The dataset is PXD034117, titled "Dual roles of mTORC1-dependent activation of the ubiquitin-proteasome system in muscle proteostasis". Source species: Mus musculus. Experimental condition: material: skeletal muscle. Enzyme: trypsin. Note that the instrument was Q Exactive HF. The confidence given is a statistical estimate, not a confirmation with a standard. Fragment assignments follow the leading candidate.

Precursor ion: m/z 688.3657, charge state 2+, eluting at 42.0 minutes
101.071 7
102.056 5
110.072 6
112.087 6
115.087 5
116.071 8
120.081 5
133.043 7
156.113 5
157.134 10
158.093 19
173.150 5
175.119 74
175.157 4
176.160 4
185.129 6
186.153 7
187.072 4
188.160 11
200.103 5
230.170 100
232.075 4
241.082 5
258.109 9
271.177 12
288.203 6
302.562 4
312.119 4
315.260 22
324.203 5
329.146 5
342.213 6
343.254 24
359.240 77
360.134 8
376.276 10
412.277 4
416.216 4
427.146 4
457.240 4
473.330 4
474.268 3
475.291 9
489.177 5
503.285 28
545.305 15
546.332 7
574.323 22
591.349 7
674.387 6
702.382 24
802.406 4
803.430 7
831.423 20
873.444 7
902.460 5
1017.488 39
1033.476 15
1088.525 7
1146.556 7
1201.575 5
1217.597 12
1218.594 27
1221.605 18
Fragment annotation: tag ion at 230.170 | y3 at 359.240 | y1 at 175.119 | b7 at 1017.488 | b2 at 503.285 | b4 at 702.382 | b1 at 343.254 | b3 at 574.323 | a1 at 315.260 | b5 at 831.423 | y1-NH3 at 158.093 | y9 at 1033.476 | y5 at 545.305 | y2-NH3 at 271.177 | internal-AL-CO at 157.134 | a2 at 475.291 | internal-QE at 258.109 | internal-C(cam)AQ at 360.134 | imm Q at 101.071 | y8 at 873.444 | a3 at 546.332 | b8 at 1088.525 | a5 at 803.430 | imm C(cam) at 133.043 | y3-NH3 at 342.213 | imm R-NH3 at 112.087 | internal-AL at 185.129 | a4 at 674.387 | y2 at 288.203 | imm E at 102.056 | b6 at 902.460 | internal-C(cam)AQE at 489.177 | internal-AQE at 329.146 | internal-AQ at 200.103 | internal-AD at 187.072 | y7 at 802.406 | internal-C(cam)A at 232.075 | y4-NH3 at 457.240 | y4 at 474.268
ID: (tmt)-LC(cam)AQEADALR
Certainty: 99%
PTMs: a TMT 6/10/11-plex tag on the N-terminus and carbamidomethylation on C2 | Molecular formula: C54[13C]4H99N16[15N]O19S | Backbone bonds with an ion: 9 of 9 | Protein's organism: Mus musculus | Neutral mass: 1374.717 Da